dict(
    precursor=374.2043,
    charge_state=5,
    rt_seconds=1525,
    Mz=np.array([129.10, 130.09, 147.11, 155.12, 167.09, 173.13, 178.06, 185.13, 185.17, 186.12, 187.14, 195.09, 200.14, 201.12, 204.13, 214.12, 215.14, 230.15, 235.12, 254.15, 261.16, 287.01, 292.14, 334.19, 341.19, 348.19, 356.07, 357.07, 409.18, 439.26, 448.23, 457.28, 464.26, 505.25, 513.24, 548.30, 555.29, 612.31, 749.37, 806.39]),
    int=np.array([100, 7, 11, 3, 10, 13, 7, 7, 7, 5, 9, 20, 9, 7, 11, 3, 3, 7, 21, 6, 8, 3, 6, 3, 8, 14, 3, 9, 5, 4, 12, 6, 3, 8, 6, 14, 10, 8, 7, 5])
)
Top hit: TKPHVNIGTIGHVD[+57.0215]HGK, tentative or TKPHVNIGTIGH[+57.0215]VDHGK, speculative or TKPHVNIGTIGHVDH[+57.0215]GK, speculative
Precursor neutral mass: 1865.985 Da
Matched peaks (top candidate): {"y1": 147.11, "y2": 204.13, "y3": 341.19, "y4": 513.24, "y5": 612.31, "y6": 749.37, "y7": 806.39, "b2": 230.15, "b4": 464.26, "b15+++": 555.29, "y1-H2O": 129.10, "y1-NH3": 130.09, "y2-H2O": 186.12, "int(PHV)": 334.19, "int(HVD[+57.0215])": 409.18, "int(PHVN)": 448.23}

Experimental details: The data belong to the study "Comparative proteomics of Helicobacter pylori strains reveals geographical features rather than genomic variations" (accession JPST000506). Recorded for this sample: organism: Helicobacter pylori. Digestion of the proteins employed trypsin.